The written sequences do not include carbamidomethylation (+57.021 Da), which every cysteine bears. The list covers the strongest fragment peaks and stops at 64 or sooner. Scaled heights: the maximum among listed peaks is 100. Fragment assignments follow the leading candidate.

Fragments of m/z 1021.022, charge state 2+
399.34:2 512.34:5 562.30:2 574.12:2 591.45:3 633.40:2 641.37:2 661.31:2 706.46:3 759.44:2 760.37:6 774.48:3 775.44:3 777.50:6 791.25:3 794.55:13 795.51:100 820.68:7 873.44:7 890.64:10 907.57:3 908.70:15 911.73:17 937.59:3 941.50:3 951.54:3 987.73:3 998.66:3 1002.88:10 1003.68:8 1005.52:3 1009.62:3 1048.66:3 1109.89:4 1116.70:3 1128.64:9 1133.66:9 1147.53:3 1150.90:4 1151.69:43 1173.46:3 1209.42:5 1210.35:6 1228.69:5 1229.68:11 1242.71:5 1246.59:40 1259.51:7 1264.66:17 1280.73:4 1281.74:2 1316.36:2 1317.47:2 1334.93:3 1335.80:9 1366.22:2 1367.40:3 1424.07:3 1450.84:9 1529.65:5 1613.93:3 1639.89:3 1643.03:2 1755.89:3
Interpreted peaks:
399.34	y3 +IMK(+8)
512.34	y4 +L
641.37	y5 +E
795.51	y7 +PG
908.70	y8 +I
1151.69	y10 +EN
1264.66	y11 +I
1335.80	y12 +A
1450.84	y13 +D
1613.93	y14 +Y
591.45	b5
706.46	b6 +D
1133.66	b10
1246.59	b11 +I
1529.65	b14 +PGE
1643.03	b15 +L
1755.89	b16 +I
1005.52	y9-NH3
759.44	b7-H2O
760.37	b7-NH3
873.44	b8-NH3
1228.69	b11-H2O
1229.68	b11-NH3
890.64	b8 or y8-H2O
Putative IDs:
1. VVDNYDAIENIPGELIMK(+8) (0.99)
PTMs: a heavy SILAC label on K18; Monoisotopic mass: 2040.0329 Da; Intensity explained: 64%; Cleavages seen: 11 of 17; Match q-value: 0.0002; Taxon: Staphylococcus aureus; Neutral mass: 2040.029 Da; Residues whose order the peaks leave open: V1-N4, E9-N10, P12-G13, M17-K18

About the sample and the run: The specimen is from Staphylococcus aureus subsp. aureus str. Newman. Sample conditions: strain: Newman; material: cells; medium: chemically defined medium without methionine; treatment: methionine addition after methionine deprivation; dose: 10 mM methionine. The peptides come from proteins digested with trypsin. Low-resolution MS/MS; allow 0.5 m/z on fragment masses.